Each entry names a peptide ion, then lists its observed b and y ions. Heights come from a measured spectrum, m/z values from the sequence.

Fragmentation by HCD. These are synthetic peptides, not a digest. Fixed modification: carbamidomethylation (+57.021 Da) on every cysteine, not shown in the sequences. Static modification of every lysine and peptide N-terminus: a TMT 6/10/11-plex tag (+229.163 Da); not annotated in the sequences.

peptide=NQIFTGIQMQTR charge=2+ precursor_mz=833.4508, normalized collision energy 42
- 175.1190 (510) <y1>
- 276.1666 (70) <y2>
- 344.2131 (790) <b1>
- 404.2252 (90) <y3>
- 472.2717 (1000) <b2>
- 535.2657 (100) <y4>
- 585.3558 (490) <b3>
- 663.3243 (70) <y5>
- 732.4242 (190) <b4>
- 890.4933 (380) <b6>
- 934.4775 (90) <y8>
- 1003.5774 (90) <b7>
- 1081.5459 (140) <y9>

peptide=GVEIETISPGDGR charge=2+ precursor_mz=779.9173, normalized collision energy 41
- 175.1190 (160) <y1>
- 232.1404 (1000) <y2>
- 287.1917 (190) <b1>
- 347.1674 (80) <y3>
- 386.2601 (150) <b2>
- 501.2416 (80) <y5>
- 515.3027 (410) <b3>
- 588.2736 (40) <y6>
- 628.3867 (150) <b4>
- 701.3577 (30) <y7>
- 757.4293 (260) <b5>
- 802.4053 (50) <y8>
- 858.4770 (160) <b6>
- 931.4479 (20) <y9>
- 971.5611 (30) <b7>
- 1044.5320 (30) <y10>
- 1058.5931 (20) <b8>
- 1173.5746 (20) <y11>

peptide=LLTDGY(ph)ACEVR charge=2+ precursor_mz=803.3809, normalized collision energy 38
- 175.1190 (780) <y1>
- 274.1874 (730) <y2>
- 343.2543 (1000) <b1>
- 403.2299 (80) <y3>
- 456.3383 (510) <b2>
- 557.3860 (140) <b3>
- 563.2606 (40) <y4>
- 634.2977 (90) <y5>
- 672.4130 (610) <b4>
- 729.4344 (190) <b5>
- 934.3488 (750) <y7>
- 972.4641 (180) <b6>
- 1043.5012 (140) <b7>
- 1049.3757 (100) <y8>
- 1150.4235 (230) <y9>
- 1203.5319 (50) <b8>
- 1263.5076 (250) <y10>
- 1332.5745 (130) <b9>
- 1431.6428 (140) <b10>

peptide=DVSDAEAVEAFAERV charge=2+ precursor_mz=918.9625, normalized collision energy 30
- 274.1874 (210) <y2>
- 345.1971 (550) <b1>
- 403.2299 (30) <y3>
- 444.2656 (310) <b2>
- 474.2671 (70) <y4>
- 531.2976 (150) <b3>
- 621.3355 (60) <y5>
- 646.3245 (1000) <b4>
- 692.3726 (390) <y6>
- 717.3616 (140) <b5>
- 821.4152 (150) <y7>
- 846.4042 (410) <b6>
- 860.4230 (410) <b14^2>
- 917.4413 (320) <b7>
- 920.4836 (100) <y8>
- 991.5208 (220) <y9>
- 1016.5098 (210) <b8>
- 1120.5634 (100) <y10>
- 1145.5524 (270) <b9>
- 1191.6005 (640) <y11>
- 1216.5895 (140) <b10>
- 1306.6273 (100) <y12>
- 1363.6578 (80) <b11>
- 1393.6594 (220) <y13>
- 1434.6949 (50) <b12>
- 1492.7278 (180) <y14>
- 1563.7375 (30) <b13>

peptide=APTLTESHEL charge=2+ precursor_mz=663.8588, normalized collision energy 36
- 132.1019 (10) <y1>
- 301.2073 (430) <b1>
- 398.2034 (250) <y3>
- 398.2601 (30) <b2>
- 485.2354 (110) <y4>
- 499.3078 (160) <b3>
- 533.7902 (290) <b8^2>
- 598.3115 (400) <b9^2>
- 612.3918 (340) <b4>
- 614.2780 (30) <y5>
- 713.4395 (270) <b5>
- 715.3257 (30) <y6>
- 842.4821 (640) <b6>
- 929.5141 (1000) <b7>
- 1026.5103 (60) <y9>

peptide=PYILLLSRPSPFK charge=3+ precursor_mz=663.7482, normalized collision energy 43
- 310.7021 (320) <y3^2>
- 327.2230 (30) <b1>
- 354.2181 (50) <y4^2>
- 376.2757 (760) <y1>
- 402.7445 (40) <y5^2>
- 480.7950 (40) <y6^2>
- 490.2863 (680) <b2>
- 523.3442 (260) <y2>
- 580.8531 (80) <y8^2>
- 593.3815 (220) <b8^2>
- 603.3704 (900) <b3>
- 620.3969 (990) <y3>
- 637.3951 (110) <y9^2>
- 641.9079 (20) <b9^2>
- 685.4239 (50) <b10^2>
- 693.9371 (160) <y10^2>
- 707.4290 (280) <y4>
- 716.4544 (1000) <b4>
- 750.4792 (120) <y11^2>
- 804.4817 (830) <y5>
- 829.5385 (620) <b5>
- 832.0109 (80) <y12^2>
- 942.6226 (150) <b6>
- 960.5828 (20) <y6>
- 1029.6545 (100) <b7>
- 1047.6149 (80) <y7>
- 1160.6989 (90) <y8>
- 1273.7830 (110) <y9>
- 1386.8671 (100) <y10>
- 1499.9510 (30) <y11>

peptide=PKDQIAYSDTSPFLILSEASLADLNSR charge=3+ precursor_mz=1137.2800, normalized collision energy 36
- 175.1190 (100) <y1>
- 262.1510 (60) <y2>
- 342.7441 (20) <b2^2>
- 376.1939 (60) <y3>
- 400.2575 (530) <b3^2>
- 464.2868 (200) <b4^2>
- 489.2780 (640) <y4>
- 520.8289 (270) <b5^2>
- 556.3474 (450) <b6^2>
- 604.3049 (120) <y5>
- 637.8791 (370) <b7^2>
- 675.3420 (200) <y6>
- 681.3951 (180) <b8^2>
- 684.4809 (50) <b2>
- 738.9086 (930) <b9^2>
- 788.4261 (140) <y7>
- 789.4324 (510) <b10^2>
- 799.5078 (320) <b3>
- 824.9489 (170) <y15^2>
- 832.9484 (880) <b11^2>
- 873.4753 (80) <y16^2>
- 875.4581 (330) <y8>
- 881.4748 (110) <b12^2>
- 927.5664 (100) <b4>
- 946.4952 (590) <y9>
- 955.0090 (810) <b13^2>
- 1011.5510 (400) <b14^2>
- 1040.6505 (160) <b5>
- 1068.0930 (160) <b15^2>
- 1075.5378 (310) <y10>
- 1111.6876 (180) <b6>
- 1124.6351 (40) <b16^2>
- 1162.5698 (1000) <y11>
- 1274.7509 (140) <b7>
- 1275.6539 (950) <y12>
- 1361.7830 (50) <b8>
- 1388.7380 (440) <y13>
- 1476.8098 (150) <b9>
- 1501.8220 (140) <y14>
- 1577.8575 (70) <b10>
- 1648.8905 (50) <y15>
- 1664.8895 (110) <b11>
- 1745.9432 (160) <y16>
- 1832.9752 (20) <y17>